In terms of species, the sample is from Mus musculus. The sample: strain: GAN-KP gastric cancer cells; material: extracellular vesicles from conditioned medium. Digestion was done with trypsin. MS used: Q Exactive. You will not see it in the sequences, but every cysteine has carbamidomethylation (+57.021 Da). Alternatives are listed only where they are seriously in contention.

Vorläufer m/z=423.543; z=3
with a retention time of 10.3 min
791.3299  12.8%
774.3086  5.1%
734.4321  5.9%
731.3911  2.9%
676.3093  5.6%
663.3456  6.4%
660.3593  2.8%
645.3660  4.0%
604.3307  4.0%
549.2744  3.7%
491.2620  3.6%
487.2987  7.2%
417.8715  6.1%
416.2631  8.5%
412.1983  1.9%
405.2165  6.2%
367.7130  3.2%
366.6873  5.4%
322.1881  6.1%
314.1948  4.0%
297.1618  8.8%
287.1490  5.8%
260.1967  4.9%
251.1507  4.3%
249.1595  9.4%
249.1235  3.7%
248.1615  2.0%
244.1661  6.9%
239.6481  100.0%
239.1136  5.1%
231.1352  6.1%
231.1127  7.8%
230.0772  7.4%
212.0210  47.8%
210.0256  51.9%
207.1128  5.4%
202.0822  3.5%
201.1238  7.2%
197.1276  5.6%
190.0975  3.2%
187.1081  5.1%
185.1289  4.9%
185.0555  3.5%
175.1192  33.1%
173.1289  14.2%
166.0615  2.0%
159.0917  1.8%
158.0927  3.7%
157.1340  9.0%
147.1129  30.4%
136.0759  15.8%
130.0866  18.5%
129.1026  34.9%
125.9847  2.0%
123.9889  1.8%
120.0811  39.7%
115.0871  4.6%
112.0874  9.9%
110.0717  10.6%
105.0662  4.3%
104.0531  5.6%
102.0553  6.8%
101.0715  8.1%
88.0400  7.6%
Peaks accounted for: 239.6481 -> y3^2+; 120.0811 -> immonium F; 175.1192 -> y1; 791.3299 -> b6; 112.0874 -> immonium R-17; 297.1618 -> y4^2+; 101.0715 -> a1; 88.0400 -> immonium D; 102.0553 -> immonium E; 231.1352 -> y3-17^2+; 417.8715 -> prec-17^3+; 676.3093 -> b5; 774.3086 -> b6-17; 314.1948 -> y2-17; 158.0927 -> y1-17
Sequence: QFREDDFRR (confidence 90%)
Modifications: none
Chemical formula: C54H81N19O17
Monoisotopic mass: 1267.6058 Da
Matched intensity: 38%
Bonds covered: 3 of 8
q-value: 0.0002
Neutral mass: 1267.607 Da